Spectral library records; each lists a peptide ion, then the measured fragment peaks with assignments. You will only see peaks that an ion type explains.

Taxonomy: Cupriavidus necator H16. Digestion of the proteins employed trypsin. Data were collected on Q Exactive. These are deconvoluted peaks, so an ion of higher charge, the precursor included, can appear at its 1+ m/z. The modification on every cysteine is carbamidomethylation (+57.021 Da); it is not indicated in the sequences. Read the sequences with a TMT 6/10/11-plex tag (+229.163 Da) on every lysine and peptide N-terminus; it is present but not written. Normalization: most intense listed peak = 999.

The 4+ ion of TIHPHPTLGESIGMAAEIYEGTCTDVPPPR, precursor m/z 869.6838
102.056;53 <immonium E>
104.054;125 <immonium M>
110.072;52 <immonium H>
115.088;27 <internal AA-CO>
133.044;35 <immonium C(cam)>
136.077;230 <immonium Y>
143.082;48 <internal AA>
159.078;23 <internal GT>
175.120;100 <y1>
189.070;26 <internal GM>
197.130;22 <internal VP>
201.089;51 <internal AE>
215.140;34 <internal TL>
230.172;110 <tag ion>
243.136;22 <internal EI>
255.147;25 <y2-NH3>
272.126;37 <internal AAE>
272.174;59 <y2>
293.115;44 <internal YE>
331.220;26 <b1>
352.200;72 <y3-NH3>
369.227;143 <y3>
377.115;36 <internal CTD>
444.305;56 <b2>
449.253;69 <y4-NH3>
466.280;934 <y4>
553.368;35 <a3>
565.349;179 <y5>
581.363;159 <b3>
680.372;44 <y6>
776.427;21 <b13-H2O++>
776.935;33 <b13-H2O++ isotope>
781.424;56 <y7>
787.482;76 <a5>
815.477;231 <b5>
941.447;66 <y8>
1043.054;39 <b18++>
1081.509;23 <y10-H2O>
1099.520;164 <y10>
1108.650;31 <b8-H2O>
1126.665;35 <b8>
1183.682;39 <b9>
1210.553;22 <y11-H2O>
1228.563;86 <y11>
1312.728;186 <b10>
1381.750;256 <b11-H2O>
1391.632;101 <y12>
1399.759;258 <b11>
1484.851;52 <a12>
1494.834;147 <b12-H2O>
1512.844;66 <b12>
1541.872;30 <a13>
1569.866;999 <b13>
1672.911;74 <a14>
1700.905;346 <b14>
1743.944;25 <a15>
1771.944;413 <b15>
1842.982;260 <b16>
1954.006;26 <b17-H2O>
1972.022;532 <b17>
Confidence: high, 99%